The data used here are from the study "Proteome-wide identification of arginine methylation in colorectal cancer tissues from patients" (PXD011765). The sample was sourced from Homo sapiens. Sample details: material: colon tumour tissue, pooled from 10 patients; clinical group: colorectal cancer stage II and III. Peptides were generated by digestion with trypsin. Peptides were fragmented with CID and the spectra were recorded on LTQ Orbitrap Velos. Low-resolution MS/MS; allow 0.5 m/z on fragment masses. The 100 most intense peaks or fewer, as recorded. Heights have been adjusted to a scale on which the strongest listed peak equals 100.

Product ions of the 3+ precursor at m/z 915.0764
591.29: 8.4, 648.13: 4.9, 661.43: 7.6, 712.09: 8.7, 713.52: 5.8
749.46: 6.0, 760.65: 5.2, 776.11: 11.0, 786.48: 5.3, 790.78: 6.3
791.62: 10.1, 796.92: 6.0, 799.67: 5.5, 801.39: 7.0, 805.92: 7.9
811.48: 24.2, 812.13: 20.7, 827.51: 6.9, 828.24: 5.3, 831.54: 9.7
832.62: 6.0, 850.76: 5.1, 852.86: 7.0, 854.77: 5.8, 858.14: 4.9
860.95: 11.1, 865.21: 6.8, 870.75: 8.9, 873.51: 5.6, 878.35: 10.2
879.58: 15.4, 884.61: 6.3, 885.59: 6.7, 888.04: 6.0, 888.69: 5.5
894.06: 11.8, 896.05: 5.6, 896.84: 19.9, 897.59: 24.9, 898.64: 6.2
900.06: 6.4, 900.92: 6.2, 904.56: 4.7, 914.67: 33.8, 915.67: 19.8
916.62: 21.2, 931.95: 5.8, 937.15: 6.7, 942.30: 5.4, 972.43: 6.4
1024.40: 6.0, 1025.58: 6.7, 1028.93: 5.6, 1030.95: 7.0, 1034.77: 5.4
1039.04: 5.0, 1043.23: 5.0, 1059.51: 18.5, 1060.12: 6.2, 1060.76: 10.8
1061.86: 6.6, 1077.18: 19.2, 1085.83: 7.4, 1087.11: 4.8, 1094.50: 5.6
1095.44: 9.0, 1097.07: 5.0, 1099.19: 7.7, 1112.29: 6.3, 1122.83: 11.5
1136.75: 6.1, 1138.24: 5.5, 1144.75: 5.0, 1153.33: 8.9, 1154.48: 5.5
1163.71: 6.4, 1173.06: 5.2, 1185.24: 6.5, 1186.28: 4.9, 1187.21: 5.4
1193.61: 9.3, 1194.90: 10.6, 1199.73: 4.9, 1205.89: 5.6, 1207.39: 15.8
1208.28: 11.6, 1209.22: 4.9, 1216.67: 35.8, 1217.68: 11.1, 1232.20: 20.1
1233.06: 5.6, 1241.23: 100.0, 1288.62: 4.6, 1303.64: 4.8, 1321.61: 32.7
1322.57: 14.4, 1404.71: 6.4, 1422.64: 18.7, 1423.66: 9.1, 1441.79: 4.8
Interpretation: EFQDAPYNEVTGAPAQFEGTEQAPF, highly likely, 90%
Modified residues: none | Elemental formula: C123H171N29O43 | Precursor error: -0.4 ppm | Matched intensity: 28% | Cleavages seen: 9 of 24 | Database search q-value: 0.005 | Organism: Homo sapiens | Cleavage: one end was not made by the enzyme | Residues whose order the peaks leave open: E1-E9, T11-A13, P14-A15, G19-T20, E21-A23, P24-F25
Ions assigned: b23^2 (1241.23), y12 (1321.61), b23-H2O^2 (1232.20), b20^2 (1077.18), b13 (1422.64), y12 isotope (1322.57), y8 (878.35), b10 (1193.61), b13 isotope (1423.66), y10 (1153.33), b13^2 (712.09), y5 or b5 (591.29), y9 (1025.58), y7 (749.46), b9 (1094.50), y10 isotope (1154.48)